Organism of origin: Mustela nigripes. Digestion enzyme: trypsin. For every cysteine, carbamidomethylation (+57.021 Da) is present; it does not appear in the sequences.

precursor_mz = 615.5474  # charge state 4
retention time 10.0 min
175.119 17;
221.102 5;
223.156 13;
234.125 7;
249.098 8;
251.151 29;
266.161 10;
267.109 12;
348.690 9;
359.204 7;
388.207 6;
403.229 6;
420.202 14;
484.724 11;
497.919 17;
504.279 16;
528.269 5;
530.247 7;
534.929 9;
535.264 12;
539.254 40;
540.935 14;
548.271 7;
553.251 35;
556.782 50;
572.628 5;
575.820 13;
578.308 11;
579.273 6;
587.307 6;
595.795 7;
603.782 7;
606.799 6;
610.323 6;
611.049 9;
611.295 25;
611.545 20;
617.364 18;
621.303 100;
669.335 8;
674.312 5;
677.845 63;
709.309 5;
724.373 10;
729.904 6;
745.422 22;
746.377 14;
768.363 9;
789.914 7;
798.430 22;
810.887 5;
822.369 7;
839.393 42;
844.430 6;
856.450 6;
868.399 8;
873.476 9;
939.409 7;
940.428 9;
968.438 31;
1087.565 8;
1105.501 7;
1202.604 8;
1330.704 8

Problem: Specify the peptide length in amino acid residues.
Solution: 21 residues long.

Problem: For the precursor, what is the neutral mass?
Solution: Neutral mass = 4 × (m/z − 1.00728) = 2458.160 Da.

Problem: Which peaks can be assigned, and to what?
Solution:
y1 +R 175.119
y3 +PS 359.204
y10 2+ 528.269
y11 2+ +G 556.782
y12 2+ +E 621.303
y13 2+ +I 677.845
y14 2+ +H 746.377
y14 3+ 497.919
y15 2+ +E 810.887
y15 3+ 540.935
y16 2+ +D 868.399
y16 3+ 579.273
y20 3+ 768.363
b4 587.307
b5 +H 724.373
b6 +D 839.393
b6 2+ 420.202
b7 +E 968.438
b7 2+ 484.724
b8 +H 1105.501
b8 2+ 553.251
b10 2+ +IE 674.312
y8-NH3 844.430
y11-NH3 2+ 548.271
y13-NH3 2+ 669.335
b6-NH3 822.369
p-H2O 4+ 611.049
p-NH3 4+ 611.295
internal HI-CO 223.156
internal EH-H2O 249.098
internal HI 251.151
internal EH 267.109
p-NH3 4+ 13C 611.545

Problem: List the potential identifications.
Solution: RPFWHDEHIEGGHSSTARPSR
Confidence: 99%

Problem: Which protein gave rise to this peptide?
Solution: L-amino-acid oxidase (IL4I1, A0A8U0T237, Mustela putorius), residues 369 to 389 (shared; other genes: 1).

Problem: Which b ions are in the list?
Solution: b4, b5, b6, b7, b8 and b10.

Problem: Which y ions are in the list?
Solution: y1, y3, y10, y11, y12, y13, y14, y15, y16 and y20.